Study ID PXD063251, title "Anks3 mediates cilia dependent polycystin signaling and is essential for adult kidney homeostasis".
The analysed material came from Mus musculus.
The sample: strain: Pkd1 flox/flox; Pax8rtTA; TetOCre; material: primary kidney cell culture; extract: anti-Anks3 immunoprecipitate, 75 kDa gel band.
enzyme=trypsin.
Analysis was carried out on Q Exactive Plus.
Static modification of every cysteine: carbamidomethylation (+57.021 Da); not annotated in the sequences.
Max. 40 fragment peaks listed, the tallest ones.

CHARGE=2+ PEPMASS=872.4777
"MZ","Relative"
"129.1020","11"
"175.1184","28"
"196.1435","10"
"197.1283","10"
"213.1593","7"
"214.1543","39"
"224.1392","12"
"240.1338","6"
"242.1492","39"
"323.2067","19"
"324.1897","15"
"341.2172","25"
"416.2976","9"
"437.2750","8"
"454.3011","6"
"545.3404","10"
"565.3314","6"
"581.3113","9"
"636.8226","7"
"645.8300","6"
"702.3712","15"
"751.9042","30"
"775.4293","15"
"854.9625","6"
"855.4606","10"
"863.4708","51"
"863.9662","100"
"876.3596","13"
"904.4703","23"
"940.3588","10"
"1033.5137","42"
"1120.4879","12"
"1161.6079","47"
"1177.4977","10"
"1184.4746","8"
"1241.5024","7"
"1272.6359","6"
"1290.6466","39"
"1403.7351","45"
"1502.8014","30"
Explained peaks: 175.1184 = y1 +R | 416.2976 = y3 +LK | 545.3404 = y4 +E | 775.4293 = y6 +TE | 904.4703 = y7 +E | 1033.5137 = y8 +E | 1161.6079 = y9 +K | 581.3113 = y9(2+) | 1290.6466 = y10 +E | 645.8300 = y10(2+) | 1403.7351 = y11 +L | 702.3712 = y11(2+) | 1502.8014 = y12 +V | 751.9042 = y12(2+) | 242.1492 = b2 +QI | 341.2172 = b3 +V | 454.3011 = b4 +L | 1272.6359 = y10-18 | 636.8226 = y10-18(2+) | 224.1392 = b2-18 | 323.2067 = b3-18 | 324.1897 = b3-17 | 437.2750 = b4-17 | 565.3314 = b5-18 | 214.1543 = a2 | 863.4708 = prec-18(2+) | 863.9662 = prec-17(2+) | 213.1593 = int(IV)
Call: QIVLEKEETEELKR (99%)
Molecular formula: C75H130N20O27 | Theoretical neutral mass: 1742.9414 Da | Share of listed intensity explained: 86% | Backbone bonds with an ion: 10 of 13 | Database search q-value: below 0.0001 | From protein: X-ray repair cross-complementing protein 6 (Xrcc6, P23475) | Protein positions: 324-337 | Neutral mass: 1742.941 Da | Residues whose order the peaks leave open: Q1-I2, T9-E10, L12-K13